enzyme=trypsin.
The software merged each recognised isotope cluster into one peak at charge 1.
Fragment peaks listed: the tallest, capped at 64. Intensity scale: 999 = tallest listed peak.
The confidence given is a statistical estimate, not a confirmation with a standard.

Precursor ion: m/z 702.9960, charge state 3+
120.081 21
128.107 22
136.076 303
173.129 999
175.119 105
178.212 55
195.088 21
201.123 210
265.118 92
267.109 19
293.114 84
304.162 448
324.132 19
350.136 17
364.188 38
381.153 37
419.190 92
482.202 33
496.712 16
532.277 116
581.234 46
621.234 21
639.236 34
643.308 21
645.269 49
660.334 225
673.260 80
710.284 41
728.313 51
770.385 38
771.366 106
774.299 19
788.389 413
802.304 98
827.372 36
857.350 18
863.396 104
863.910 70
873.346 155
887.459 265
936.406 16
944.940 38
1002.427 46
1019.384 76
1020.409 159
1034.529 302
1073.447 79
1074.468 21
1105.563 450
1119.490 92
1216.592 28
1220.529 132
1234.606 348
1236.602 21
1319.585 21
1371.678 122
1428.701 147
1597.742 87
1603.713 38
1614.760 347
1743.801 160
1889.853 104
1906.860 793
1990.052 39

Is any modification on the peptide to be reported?
Negative.

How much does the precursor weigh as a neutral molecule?
2105.966 Da, which is the difference m/z − 1.00728 multiplied by 3.

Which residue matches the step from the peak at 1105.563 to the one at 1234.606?
Spacing 129.043 -> glutamate (E), residue mass 129.043.

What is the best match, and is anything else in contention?
SIYEGEGHEAFVQQLDER (prob. 99%)

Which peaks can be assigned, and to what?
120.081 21 Imm-F
128.107 22 ?
136.076 303 Imm-Y
173.129 999 a2
175.119 105 y1
178.212 55 ?
195.088 21 int(GH)
201.123 210 b2
265.118 92 int(YE-CO)
267.109 19 int(HE)
293.114 84 int(YE)
304.162 448 y2
324.132 19 int(EGH)
350.136 17 int(YEG)
364.188 38 b3
381.153 37 int(GEGH)
419.190 92 y3
482.202 33 ?
496.712 16 ?
532.277 116 y4
581.234 46 ?
621.234 21 ?
639.236 34 ?
643.308 21 y5-NH3
645.269 49 ?
660.334 225 y5
673.260 80 ?
710.284 41 ?
728.313 51 ?
770.385 38 y6-H2O
771.366 106 y6-NH3
774.299 19 ?
788.389 413 y6
802.304 98 ?
827.372 36 ?
857.350 18 ?
863.396 104 y15-H2O++
863.910 70 ?
873.346 155 ?
887.459 265 y7
936.406 16 ?
944.940 38 y16-H2O++
1002.427 46 b9
1019.384 76 ?
1020.409 159 ?
1034.529 302 y8
1073.447 79 b10
1074.468 21 ?
1105.563 450 y9
1119.490 92 ?
1216.592 28 y10-H2O
1220.529 132 b11
1234.606 348 y10
1236.602 21 ?
1319.585 21 b12
1371.678 122 y11
1428.701 147 y12
1597.742 87 y14-NH3
1603.713 38 ?
1614.760 347 y14
1743.801 160 y15
1889.853 104 y16-NH3
1906.860 793 y16
1990.052 39 ?

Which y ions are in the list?
y1, y2, y3, y4, y5, y6, y7, y8, y9, y10, y11, y12, y14, y15 and y16.

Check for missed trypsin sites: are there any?
No site was missed.